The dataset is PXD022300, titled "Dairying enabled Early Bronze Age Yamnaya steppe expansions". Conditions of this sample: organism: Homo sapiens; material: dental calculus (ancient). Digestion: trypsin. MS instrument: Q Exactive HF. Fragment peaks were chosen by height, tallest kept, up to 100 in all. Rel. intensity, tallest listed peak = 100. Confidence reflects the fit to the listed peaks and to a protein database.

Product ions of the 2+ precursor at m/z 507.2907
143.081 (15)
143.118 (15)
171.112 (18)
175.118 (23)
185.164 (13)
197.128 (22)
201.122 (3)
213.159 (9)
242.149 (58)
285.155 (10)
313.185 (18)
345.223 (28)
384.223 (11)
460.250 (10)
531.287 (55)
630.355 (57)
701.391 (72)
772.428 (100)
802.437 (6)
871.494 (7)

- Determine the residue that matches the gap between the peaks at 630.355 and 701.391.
  The residue matching the gap of 71.036 is alanine (A), residue mass 71.037.

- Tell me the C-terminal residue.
  Arginine, R.

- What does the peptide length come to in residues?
  11 residues in total.

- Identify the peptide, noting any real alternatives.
  AAVAAVADAVR - 0.99

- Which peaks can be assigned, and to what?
  175.118,y1
345.223,y3
460.250,y4
531.287,y5
630.355,y6
701.391,y7
772.428,y8
871.494,y9
143.081,b2
242.149,b3
313.185,b4
384.223,b5
143.118,int. AV-CO
171.112,int. AV

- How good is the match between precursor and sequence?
  Calculated m/z 507.2905 implies an error of +0.3 ppm.